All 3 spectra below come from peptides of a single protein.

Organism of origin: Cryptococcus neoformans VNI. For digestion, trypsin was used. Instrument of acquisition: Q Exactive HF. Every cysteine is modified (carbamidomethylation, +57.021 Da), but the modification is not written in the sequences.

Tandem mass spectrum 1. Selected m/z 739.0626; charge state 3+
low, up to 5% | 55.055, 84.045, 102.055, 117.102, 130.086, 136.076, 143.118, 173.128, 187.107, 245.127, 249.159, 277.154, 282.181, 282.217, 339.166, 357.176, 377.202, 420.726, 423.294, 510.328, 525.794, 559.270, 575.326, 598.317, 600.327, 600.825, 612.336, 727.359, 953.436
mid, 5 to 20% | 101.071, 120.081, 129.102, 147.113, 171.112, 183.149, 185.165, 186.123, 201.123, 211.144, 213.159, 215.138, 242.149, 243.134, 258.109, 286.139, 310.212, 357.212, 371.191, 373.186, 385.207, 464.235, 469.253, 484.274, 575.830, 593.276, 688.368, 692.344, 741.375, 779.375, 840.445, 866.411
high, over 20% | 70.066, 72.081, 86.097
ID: IEQIQEVPLVLSSSVESTEK
Est. probability: 99%
Identified fragments: imm. P at 70.066; imm. V at 72.081; imm. E-H2O at 84.045; imm. L/I at 86.097; imm. Q at 101.071; imm. E at 102.055; y1-H2O at 129.102; y1-NH3 at 130.086; y1 at 147.113; internal-LS-CO at 173.128; internal-PL-CO at 183.149; internal-LV-CO at 185.165; internal-SV at 187.107; internal-LS at 201.123; internal-PL at 211.144; internal-LV at 213.159; a2 at 215.138; internal-QI at 242.149; b2 at 243.134; internal-EQ at 258.109; internal-VPL at 310.212; internal-QEV-H2O at 339.166; internal-QEV at 357.176; b3 at 371.191; y3 at 377.202; internal-PLVL at 423.294; y4 at 464.235; b4 at 484.274; internal-PLVLS at 510.328; y5 at 593.276; b5 at 612.336; y13²⁺ at 688.368; y6 at 692.344; b6 at 741.375; y7 at 779.375; b7 at 840.445; y8 at 866.411; y9 at 953.436

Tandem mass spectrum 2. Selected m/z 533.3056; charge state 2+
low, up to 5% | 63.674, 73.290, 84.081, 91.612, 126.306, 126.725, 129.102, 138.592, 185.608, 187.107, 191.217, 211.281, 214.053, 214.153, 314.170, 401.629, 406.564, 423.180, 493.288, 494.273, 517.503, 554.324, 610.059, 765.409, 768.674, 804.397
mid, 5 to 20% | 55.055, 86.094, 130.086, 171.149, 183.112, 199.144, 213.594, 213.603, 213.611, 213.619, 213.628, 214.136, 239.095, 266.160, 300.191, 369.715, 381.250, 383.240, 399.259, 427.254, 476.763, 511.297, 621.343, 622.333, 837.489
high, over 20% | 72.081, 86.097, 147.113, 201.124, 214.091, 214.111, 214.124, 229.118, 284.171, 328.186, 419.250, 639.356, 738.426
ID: LDVVQQVHK
Est. probability: 99%
Identified fragments: imm. V at 72.081; imm. K-NH3 at 84.081; imm. L/I at 86.097; y1-H2O at 129.102; y1-NH3 at 130.086; y1 at 147.113; internal-VV-CO at 171.149; internal-VV at 199.144; a2 at 201.124; b2 at 229.118; y2-H2O at 266.160; y2 at 284.171; a3 at 300.191; internal-DVV at 314.170; b3 at 328.186; y6²⁺ at 369.715; y3 at 383.240; a4 at 399.259; y7²⁺ at 419.250; b4 at 427.254; y8²⁺ at 476.763; y4-H2O at 493.288; y4-NH3 at 494.273; y4 at 511.297; y5-NH3 at 622.333; y5 at 639.356; y6 at 738.426; b7-NH3 at 765.409; y7 at 837.489

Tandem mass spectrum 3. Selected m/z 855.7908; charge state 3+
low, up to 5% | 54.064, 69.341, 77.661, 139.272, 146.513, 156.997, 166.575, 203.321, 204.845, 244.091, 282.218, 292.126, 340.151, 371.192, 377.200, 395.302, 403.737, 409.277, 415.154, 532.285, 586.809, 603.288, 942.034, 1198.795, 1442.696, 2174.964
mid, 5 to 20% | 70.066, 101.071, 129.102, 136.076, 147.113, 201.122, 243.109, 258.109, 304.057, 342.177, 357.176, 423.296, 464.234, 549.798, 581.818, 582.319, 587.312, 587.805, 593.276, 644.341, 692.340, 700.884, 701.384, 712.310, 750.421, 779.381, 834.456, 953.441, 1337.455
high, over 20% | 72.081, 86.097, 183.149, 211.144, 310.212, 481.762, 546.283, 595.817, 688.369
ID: GHRIEQIQEVPLVLSSSVESTEK
Est. probability: 99%
Identified fragments: imm. P at 70.066; imm. V at 72.081; imm. L/I at 86.097; imm. Q at 101.071; y1-H2O at 129.102; y1 at 147.113; internal-PL-CO at 183.149; internal-LS at 201.122; internal-PL at 211.144; internal-EQ at 258.109; internal-VPL at 310.212; internal-QEV at 357.176; internal-IEQ at 371.192; y3 at 377.200; internal-VPLV at 409.277; internal-PLVL at 423.296; y4 at 464.234; b8²⁺ at 481.762; b9²⁺ at 546.283; b10-H2O²⁺ at 586.809; b10-H2O²⁺ isotope at 587.312; y5 at 593.276; b10²⁺ at 595.817; b11²⁺ at 644.341; y13²⁺ at 688.369; y6 at 692.340; b12²⁺ at 700.884; b12²⁺ isotope at 701.384; b13²⁺ at 750.421; y7 at 779.381; b7 at 834.456; y9 at 953.441

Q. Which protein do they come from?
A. Large subunit ribosomal protein L4e (CNAG_04762, J9W0B1).

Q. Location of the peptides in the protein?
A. LDVVQQVHK (32-40), GHRIEQIQEVPLVLSSSVESTEK (139-161), IEQIQEVPLVLSSSVESTEK (142-161).

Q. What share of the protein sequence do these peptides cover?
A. 32 of 363 residues (9%).